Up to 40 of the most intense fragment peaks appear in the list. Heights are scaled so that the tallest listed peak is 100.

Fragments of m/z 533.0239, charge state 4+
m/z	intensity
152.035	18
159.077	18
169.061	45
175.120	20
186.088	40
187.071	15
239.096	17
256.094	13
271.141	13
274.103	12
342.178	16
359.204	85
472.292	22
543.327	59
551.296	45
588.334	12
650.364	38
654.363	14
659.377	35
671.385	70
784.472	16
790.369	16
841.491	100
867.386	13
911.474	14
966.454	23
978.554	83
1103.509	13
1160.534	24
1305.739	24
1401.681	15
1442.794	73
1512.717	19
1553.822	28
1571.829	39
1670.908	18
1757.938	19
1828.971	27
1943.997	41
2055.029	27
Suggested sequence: GQDASVEHDIVHGLQALPSR - 0.99
PTMs: none
Monoisotopic mass: 2128.0661 Da
Intensity explained: 75%
Protein: Glutamine--fructose-6-phosphate aminotransferase [isomerizing] (glmS, A0A7H8UBY8)
Location: 425-444
Observed mass: 2128.066 Da
Order not fixed by the main ion series: G1-Q2, D9-V11, P18-S19
Interpreted peaks:
  159.077 int(AS)
  169.061 b2-NH3
  175.120 y1
  186.088 b2
  187.071 int(DA)
  256.094 int(DAS-H2O)
  274.103 int(DAS)
  342.178 y3-NH3
  359.204 y3
  472.292 y4
  543.327 y5
  654.363 y6-NH3
  671.385 y6
  784.472 y7
  841.491 y8
  978.554 y9
  1305.739 y12
  1442.794 y13
  1553.822 y14-H2O
  1571.829 y14
  1670.908 y15
  1757.938 y16
  1828.971 y17
  1943.997 y18
  2055.029 y19-NH3

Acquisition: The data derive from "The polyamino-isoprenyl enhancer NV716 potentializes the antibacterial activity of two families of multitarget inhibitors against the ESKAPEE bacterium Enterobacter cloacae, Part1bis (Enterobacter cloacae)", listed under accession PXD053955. The material is from Enterobacter cloacae. The protease here was trypsin. These spectra were measured on Q Exactive Plus. Multiply charged fragments may be listed at their singly charged m/z, since the data were charge-deconvoluted.